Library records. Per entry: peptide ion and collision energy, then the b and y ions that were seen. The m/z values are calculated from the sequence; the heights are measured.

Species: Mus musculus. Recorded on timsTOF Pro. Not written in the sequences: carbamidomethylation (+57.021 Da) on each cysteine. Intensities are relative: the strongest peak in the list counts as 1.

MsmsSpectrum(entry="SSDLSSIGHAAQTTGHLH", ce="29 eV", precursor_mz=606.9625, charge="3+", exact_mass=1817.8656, mz=[403.182,463.241,490.214,536.768,564.289,565.279,577.246,621.821,665.337,708.853,765.395,793.395,822.908,864.432,866.424,935.469,1072.528], height=[0.65,0.53,0.47,0.78,1.00,0.80,0.40,0.66,0.77,0.65,0.58,0.35,0.53,0.29,0.20,0.49,0.43], annotation=["b4","y4","b5","y10^2","y5","y11^2","b6","y12^2","y6","y14^2","y15^2","y7","y16^2","y8","y17^2","y9","y10"])

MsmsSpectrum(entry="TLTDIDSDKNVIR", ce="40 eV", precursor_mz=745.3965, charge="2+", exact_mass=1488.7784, mz=[316.187,387.271,431.214,501.314,629.409,659.325,744.436,831.468,861.384,946.495,1059.579], height=[0.32,0.09,0.52,0.55,0.70,0.49,0.43,1.00,0.32,0.37,0.79], annotation=["b3","y3","b4","y4","y5","b6","y6","y7","b8","y8","y9"])

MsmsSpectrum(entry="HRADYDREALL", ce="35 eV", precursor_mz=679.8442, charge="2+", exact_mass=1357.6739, mz=[480.231,601.367,643.295,716.394,758.322,879.457,994.484,1065.521], height=[1.00,0.26,0.78,0.76,0.33,0.53,0.36,0.33], annotation=["b4","y5","b5","y6","b6","y7","y8","y9"])

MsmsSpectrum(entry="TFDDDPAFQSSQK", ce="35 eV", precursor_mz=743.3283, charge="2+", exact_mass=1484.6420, mz=[362.203,364.150,449.235,479.177,577.294,594.204,691.257,724.362,762.294,795.400,892.452,909.362,1007.479,1037.421], height=[0.44,0.37,0.57,0.05,0.17,0.43,0.30,0.36,0.25,0.19,1.00,0.13,0.23,0.35], annotation=["y3","b3","y4","b4","y5","b5","b6","y6","b7","y7","y8","b8","y9","b9"])

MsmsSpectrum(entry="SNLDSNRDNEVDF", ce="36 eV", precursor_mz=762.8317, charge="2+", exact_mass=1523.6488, mz=[315.166,380.182,430.193,509.224,517.225,631.268,787.369,894.395,1008.438,1016.439,1095.470], height=[0.66,0.40,0.71,0.59,0.43,1.00,0.33,0.56,0.24,0.10,0.35], annotation=["b3","y3","b4","y4","b5","b6","b7","y7","y8","b9","y9"])

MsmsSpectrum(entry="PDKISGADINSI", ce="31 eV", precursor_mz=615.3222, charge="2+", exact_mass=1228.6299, mz=[333.177,341.182,454.266,541.298,561.288,669.357,776.378,784.384,897.468,1011.511,1098.543], height=[0.38,0.89,1.00,0.99,0.49,0.84,0.22,0.85,0.77,0.28,0.35], annotation=["y3","b3","b4","b5","y5","b7","y8","b8","b9","b10","b11"])

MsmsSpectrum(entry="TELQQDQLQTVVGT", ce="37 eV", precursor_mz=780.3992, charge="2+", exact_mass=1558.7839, mz=[344.182,472.240,476.271,604.330,715.326,717.414,843.384,956.468,960.500,1084.527], height=[0.46,0.37,1.00,0.67,0.34,0.67,0.66,0.52,0.11,0.89], annotation=["b3","b4","y5","y6","b6","y7","b7","b8","y9","b9"])

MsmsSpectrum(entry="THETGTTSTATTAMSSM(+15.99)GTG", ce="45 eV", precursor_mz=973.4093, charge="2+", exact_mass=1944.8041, mz=[368.156,381.144,468.176,526.226,555.208,627.273,686.248,728.321,757.286,815.353,858.333,916.401,959.381,987.438,1030.418,1088.485], height=[0.75,0.41,0.87,0.54,0.74,0.72,0.71,0.39,0.67,0.59,0.55,0.32,1.00,0.39,0.72,0.93], annotation=["b3","y4","y5","b5","y6","b6","y7","b7","y8","b8","y9","b9","y10","b10","y11","b11"])

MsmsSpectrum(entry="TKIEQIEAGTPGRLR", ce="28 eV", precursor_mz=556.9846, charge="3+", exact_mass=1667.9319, mz=[343.234,472.277,478.767,535.309,536.288,598.378,599.339,600.335,613.325,663.860,720.402,784.449,956.527,970.520,1071.568], height=[0.16,0.15,0.33,0.46,0.21,0.04,0.28,0.22,0.16,1.00,0.80,0.22,0.18,0.19,0.13], annotation=["b3","b4","y9^2","y10^2","b10^2","y5","y11^2","b5","b12^2","y12^2","y13^2","y14^2","y9","b9","b10"])

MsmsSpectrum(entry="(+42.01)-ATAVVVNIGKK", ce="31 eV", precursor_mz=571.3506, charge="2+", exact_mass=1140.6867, mz=[385.208,445.313,484.277,559.356,658.425,757.493,856.561,927.599,995.588], height=[0.37,0.40,0.33,0.30,0.50,1.00,0.23,0.26,0.56], annotation=["b4","y4","b5","y5","y6","y7","y8","y9","b10"])

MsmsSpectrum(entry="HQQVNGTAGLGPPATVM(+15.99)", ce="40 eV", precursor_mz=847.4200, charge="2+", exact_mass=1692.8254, mz=[534.259,631.312,664.316,688.333,765.364,801.417,836.401,858.439,893.422,929.476,1006.506,1063.528], height=[0.77,0.37,0.10,0.69,0.29,0.50,0.95,0.49,1.00,0.12,0.23,0.89], annotation=["y5","y6","b6","y7","b7","y8","b8","y9","b9","y10","b10","b11"])

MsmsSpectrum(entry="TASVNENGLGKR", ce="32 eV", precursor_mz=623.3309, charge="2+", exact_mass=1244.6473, mz=[360.235,473.235,530.341,602.278,644.384,773.342,773.426,887.469,986.538,1073.570], height=[0.81,0.62,0.64,0.77,0.52,0.60,0.60,1.00,0.62,0.66], annotation=["y3","b5","y5","b6","y6","b8","y7","y8","y9","y10"])